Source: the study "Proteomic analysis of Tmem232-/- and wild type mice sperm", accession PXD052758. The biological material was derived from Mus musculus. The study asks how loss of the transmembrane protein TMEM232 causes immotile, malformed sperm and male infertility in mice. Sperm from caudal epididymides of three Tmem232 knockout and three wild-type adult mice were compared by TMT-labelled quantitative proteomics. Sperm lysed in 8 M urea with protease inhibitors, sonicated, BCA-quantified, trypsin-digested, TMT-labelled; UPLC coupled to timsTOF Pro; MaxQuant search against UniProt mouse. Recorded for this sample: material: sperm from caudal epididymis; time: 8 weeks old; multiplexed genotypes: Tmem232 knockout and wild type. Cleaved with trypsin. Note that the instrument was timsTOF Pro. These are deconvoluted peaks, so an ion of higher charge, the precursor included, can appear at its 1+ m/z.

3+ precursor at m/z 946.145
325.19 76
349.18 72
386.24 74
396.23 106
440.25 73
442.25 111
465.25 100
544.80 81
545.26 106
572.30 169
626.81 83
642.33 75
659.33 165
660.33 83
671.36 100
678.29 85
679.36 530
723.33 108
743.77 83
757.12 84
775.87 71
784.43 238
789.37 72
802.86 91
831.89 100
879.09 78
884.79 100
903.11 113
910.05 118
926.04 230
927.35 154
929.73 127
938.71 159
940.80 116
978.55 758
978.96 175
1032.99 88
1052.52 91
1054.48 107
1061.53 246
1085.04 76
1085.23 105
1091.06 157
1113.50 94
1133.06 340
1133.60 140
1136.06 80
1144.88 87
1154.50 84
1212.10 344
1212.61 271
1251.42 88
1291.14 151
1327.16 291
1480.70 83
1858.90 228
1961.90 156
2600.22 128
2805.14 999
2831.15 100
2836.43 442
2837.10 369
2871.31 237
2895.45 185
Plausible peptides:
1. AIASASASGPC(cam)IHQQPPGQPPPPQLSSR	0.90
Bonds covered: 8 of 27 | From protein: UDP-galactose translocator (Slc35a2, Q9R0M8) | Organism: Mus musculus | Measured neutral mass: 2835.413 Da
Ions assigned:
mz,ion
325.19,b4-H2O
349.18,y3
396.23,b5-H2O
544.80,y10-H2O(2+)
572.30,b7
659.33,b8
679.36,y13(2+)
784.43,y7
978.55,y9
1052.52,y19-NH3(2+)
1133.06,y21(2+)
1212.10,y23(2+)
1291.14,y25(2+)
1858.90,b19